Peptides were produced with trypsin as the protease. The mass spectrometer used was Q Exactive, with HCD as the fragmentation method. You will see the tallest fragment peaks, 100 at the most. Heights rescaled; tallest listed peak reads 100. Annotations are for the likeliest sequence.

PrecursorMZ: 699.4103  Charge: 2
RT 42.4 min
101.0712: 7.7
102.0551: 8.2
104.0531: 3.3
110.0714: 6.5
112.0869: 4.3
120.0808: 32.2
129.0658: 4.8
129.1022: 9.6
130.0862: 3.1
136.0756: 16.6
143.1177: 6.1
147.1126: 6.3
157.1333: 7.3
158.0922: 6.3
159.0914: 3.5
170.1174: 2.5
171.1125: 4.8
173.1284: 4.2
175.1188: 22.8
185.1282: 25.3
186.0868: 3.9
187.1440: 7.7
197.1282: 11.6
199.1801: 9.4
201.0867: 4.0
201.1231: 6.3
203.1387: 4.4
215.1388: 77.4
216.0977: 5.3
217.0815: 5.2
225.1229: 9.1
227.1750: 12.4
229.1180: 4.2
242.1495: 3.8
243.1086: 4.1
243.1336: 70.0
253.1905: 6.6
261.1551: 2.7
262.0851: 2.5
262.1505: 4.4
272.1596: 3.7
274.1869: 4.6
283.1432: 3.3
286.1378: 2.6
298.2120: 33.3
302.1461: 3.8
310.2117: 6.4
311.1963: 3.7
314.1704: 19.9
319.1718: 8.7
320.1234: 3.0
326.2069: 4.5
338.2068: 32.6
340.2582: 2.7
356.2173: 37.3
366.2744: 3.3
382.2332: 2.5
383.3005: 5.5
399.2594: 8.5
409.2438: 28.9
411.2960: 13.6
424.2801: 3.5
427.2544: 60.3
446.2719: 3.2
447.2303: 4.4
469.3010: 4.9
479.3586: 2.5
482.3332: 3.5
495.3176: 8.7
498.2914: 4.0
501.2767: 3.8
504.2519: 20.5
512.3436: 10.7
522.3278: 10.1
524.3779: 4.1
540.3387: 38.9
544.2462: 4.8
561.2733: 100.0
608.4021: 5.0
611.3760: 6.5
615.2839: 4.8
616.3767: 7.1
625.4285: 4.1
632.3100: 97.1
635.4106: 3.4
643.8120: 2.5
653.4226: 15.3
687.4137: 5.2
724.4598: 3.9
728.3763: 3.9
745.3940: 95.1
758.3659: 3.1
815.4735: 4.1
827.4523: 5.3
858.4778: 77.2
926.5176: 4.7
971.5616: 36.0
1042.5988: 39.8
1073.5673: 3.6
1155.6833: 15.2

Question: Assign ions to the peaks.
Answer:
- 175.12: y1+
- 262.15: y2+
- 319.17: y3+
- 447.23: y4+
- 504.25: y5+
- 561.27: y6+
- 632.31: y7+
- 745.39: y8+
- 858.48: y9+
- 971.56: y10+
- 1042.60: y11+
- 1155.68: y12+
- 243.13: b2+
- 356.22: b3+
- 427.25: b4+
- 540.34: b5+
- 653.42: b6+
- 158.09: y1-NH3+
- 302.15: y3-NH3+
- 544.25: y6-NH3+
- 615.28: y7-NH3+
- 225.12: b2-H2O+
- 338.21: b3-H2O+
- 409.24: b4-H2O+
- 522.33: b5-H2O+
- 635.41: b6-H2O+
- 102.06: a1+
- 215.14: a2+
- 399.26: a4+
- 512.34: a5+
- 625.43: a6+
- 129.07: AG internal
- 157.13: IA-CO internal
- 185.13: IA internal
- 186.09: GQ internal
- 199.18: II-CO internal
- 227.18: II internal
- 242.15: LAG internal
- 243.11: GGQ internal
- 298.21: IIA internal
- 340.26: LLL internal
- 411.30: IIAL internal
- 101.07: Q immonium
- 112.09: R-NH3 immonium

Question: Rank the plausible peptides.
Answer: EIIALLLAGGQGSR, 0.95; alternatively EIIALILAGGQGSR, 0.05
Leucine and isoleucine cannot be told apart here.